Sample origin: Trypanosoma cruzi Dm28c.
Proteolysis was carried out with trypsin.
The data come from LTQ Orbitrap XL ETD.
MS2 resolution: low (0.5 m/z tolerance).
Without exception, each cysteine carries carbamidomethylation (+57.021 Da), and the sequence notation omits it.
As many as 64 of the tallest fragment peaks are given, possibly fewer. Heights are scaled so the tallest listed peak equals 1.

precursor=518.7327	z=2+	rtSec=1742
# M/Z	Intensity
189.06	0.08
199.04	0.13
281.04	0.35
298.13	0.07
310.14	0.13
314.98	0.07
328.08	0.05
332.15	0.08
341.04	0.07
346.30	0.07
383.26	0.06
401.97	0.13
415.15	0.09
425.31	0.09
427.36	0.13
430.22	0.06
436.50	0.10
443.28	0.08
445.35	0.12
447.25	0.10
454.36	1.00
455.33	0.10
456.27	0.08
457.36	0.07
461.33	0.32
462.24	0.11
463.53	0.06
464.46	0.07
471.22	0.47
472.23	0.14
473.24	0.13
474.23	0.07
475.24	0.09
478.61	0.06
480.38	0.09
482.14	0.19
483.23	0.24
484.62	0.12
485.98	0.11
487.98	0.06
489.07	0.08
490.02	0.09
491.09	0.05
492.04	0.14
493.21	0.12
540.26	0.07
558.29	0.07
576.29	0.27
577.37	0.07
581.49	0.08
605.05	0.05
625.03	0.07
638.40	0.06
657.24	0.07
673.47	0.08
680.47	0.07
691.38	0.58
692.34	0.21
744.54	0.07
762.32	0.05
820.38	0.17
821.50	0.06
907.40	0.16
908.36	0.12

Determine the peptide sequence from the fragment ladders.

The 2+ precursor ion, m/z 518.7327, has neutral mass 1035.451 Da.

The y-ion series, read from the C-terminus, with a start of 19.018 (water plus a proton):
y(n) 461.33: +442.31 = residues not identified by this step
y(n) 691.38: +230.05 = tentatively D + D, or E + T, or M + V, order unknown
y(n) 820.38: +129.00 = E
y(n) 907.40: +87.02 = S
From the last y ion to the whole peptide (MH+): 129.06 = a gap consistent with E

What the steps support is [gap 129.06]SE[gap 230.05][gap 442.31]; they leave the rest open.

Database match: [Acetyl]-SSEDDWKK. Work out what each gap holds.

[Acetyl]-S accounts for the 129.06 gap (calc. 129.043).
DD accounts for the 230.05 gap (calc. 230.054).
WKK accounts for the 442.31 gap (calc. 442.269).
Calculated mass 1035.451 Da; observed 1035.451 Da.

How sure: 99%
Ion assignments:
* 189.06 = a2
* 199.04 = b2-H2O
* 328.08 = b3-H2O
* 454.36 = y7++
* 461.33 = y3
* 462.24 = y3 isotope
* 576.29 = y4 or b5
* 691.38 = y5
* 692.34 = y5 isotope
* 762.32 = b6
* 820.38 = y6
* 821.50 = y6 isotope
* 907.40 = y7